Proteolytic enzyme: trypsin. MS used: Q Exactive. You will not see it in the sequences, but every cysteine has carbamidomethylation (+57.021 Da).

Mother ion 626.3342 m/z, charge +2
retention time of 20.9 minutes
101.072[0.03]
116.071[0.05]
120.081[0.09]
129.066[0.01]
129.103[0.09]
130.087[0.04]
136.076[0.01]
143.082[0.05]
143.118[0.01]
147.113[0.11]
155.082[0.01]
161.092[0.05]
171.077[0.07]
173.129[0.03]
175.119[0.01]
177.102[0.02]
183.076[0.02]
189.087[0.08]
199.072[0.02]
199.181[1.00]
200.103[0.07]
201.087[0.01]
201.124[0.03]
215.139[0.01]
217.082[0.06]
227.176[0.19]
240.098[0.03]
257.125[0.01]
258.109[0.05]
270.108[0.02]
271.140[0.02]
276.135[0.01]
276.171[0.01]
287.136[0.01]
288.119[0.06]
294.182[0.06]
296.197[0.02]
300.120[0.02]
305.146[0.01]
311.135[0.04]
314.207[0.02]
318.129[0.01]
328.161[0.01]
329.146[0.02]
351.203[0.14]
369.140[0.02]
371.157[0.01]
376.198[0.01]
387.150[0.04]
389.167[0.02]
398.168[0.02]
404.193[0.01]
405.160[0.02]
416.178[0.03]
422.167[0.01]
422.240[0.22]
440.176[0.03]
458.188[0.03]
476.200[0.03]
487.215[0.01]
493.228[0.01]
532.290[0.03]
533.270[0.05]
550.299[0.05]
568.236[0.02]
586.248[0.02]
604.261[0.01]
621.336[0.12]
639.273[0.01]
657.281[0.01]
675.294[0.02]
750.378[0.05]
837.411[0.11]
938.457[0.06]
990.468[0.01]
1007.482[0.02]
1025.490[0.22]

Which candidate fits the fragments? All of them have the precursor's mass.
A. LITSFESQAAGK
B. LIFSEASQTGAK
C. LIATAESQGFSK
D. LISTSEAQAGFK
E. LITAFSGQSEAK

Option D: LISTSEAQAGFK.

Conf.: almost certain, 99%
Peaks accounted for: a2 199.18 | y10 1025.49 | y4 422.24 | b2 227.18 | y3 351.20 | y6 621.34 | y1 147.11 | y8 837.41 | y1-18 129.10 | imm(F) 120.08 | ST internal 189.09 | ST-18 internal 171.08 | AQ internal 200.10 | SEA internal 288.12 | y2 294.18 | y9 938.46 | SE internal 217.08 | y5 550.30 | y5-17 533.27 | ST-28 internal 161.09 | y7 750.38 | y1-17 130.09 | EAQ-18 internal 311.14 | IS internal 201.12 | imm(Q) 101.07 | SEAQ internal 416.18 | IS-28 internal 173.13 | EA-18 internal 183.08 | b3 314.21 | SE-18 internal 199.07 | b3-18 296.20 | SEA-18 internal 270.11 | STSE internal 405.16 | y10-18 1007.48 | TSE-18 internal 300.12 | EAQ internal 329.15 | AQA internal 271.14 | TSEA internal 389.17 | QAG internal 257.13 | AQAG internal 328.16 | QAGF internal 404.19 | EA internal 201.09 | TSE internal 318.13 | AG internal 129.07 | y2-18 276.17 | AGF internal 276.14